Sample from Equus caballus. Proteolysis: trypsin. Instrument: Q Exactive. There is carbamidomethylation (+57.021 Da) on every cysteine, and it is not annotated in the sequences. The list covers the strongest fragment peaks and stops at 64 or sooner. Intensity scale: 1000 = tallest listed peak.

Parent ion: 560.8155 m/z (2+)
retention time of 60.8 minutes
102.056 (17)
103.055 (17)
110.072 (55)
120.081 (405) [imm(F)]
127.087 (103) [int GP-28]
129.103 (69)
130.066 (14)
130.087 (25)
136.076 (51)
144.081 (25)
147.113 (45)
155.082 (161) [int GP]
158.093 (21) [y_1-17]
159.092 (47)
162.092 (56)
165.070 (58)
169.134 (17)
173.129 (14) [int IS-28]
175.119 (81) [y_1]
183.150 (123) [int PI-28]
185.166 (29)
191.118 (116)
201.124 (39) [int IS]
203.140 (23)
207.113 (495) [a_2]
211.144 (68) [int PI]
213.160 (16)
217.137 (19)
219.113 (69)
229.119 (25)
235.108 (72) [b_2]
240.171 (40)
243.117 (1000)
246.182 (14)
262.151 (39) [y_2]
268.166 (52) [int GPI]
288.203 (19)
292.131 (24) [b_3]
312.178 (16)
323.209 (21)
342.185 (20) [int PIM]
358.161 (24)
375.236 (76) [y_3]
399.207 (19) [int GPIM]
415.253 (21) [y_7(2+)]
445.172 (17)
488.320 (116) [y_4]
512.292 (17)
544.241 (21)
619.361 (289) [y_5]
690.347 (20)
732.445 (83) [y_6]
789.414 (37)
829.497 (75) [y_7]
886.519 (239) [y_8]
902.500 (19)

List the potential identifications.
SFGPIMIISR
Certainty: secure, 99%
Competing matches: nothing close

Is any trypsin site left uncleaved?
No, none.

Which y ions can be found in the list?
y1, y2, y3, y4, y5, y6, y7 and y8.

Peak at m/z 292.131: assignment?
Identity of m/z 292.131: b_3 - the first 3 residues (SFG), charge 1+.

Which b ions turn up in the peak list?
b2 and b3.